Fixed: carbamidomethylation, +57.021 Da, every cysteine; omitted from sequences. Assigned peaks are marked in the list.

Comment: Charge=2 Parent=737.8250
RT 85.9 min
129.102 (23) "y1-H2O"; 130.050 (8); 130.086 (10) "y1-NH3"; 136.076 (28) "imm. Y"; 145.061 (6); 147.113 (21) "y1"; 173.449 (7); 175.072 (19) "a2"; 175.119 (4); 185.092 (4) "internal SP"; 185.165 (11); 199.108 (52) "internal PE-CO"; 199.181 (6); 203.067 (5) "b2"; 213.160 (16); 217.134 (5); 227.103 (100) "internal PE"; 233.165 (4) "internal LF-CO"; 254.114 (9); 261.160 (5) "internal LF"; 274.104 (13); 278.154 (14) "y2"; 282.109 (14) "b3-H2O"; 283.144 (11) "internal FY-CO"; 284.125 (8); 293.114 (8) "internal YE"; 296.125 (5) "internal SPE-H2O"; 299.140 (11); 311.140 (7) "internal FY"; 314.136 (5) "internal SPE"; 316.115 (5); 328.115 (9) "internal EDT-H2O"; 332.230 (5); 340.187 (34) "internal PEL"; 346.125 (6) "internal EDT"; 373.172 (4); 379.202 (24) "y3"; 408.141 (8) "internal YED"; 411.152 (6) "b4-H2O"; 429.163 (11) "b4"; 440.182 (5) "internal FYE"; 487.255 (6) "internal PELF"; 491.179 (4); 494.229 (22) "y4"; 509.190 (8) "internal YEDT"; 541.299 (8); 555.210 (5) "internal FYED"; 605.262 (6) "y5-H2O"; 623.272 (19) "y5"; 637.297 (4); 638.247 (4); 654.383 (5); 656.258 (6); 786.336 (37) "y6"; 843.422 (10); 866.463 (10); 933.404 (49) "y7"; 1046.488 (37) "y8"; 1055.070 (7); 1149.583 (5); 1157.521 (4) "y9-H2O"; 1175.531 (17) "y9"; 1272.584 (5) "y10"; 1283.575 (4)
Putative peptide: DSPELFYEDTMK (very strong)
Elemental formula: C65H95N13O24S
Matched intensity: 78%
Bond coverage: 10 of 11
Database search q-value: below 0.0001
Species: Fusobacterium nucleatum
Measured neutral mass: 1473.635 Da
Order taken from the database: D1-S2
Probable co-eluting peptide: IVIPADPDLPEAPK, 2+, precursor 737.91. Ions: b2 213.160, y5 541.299, y6 654.383, y8 866.463, y11 1149.583

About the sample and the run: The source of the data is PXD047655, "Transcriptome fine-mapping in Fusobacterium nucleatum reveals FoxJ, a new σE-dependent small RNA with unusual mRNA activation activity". The analysed material came from Fusobacterium nucleatum subsp. nucleatum ATCC 23726. Sample conditions: strain: ATCC 23726; material: cells; genome: NZ_CP028109.1. Digestion of the proteins employed trypsin. Measured on Orbitrap Fusion (HCD).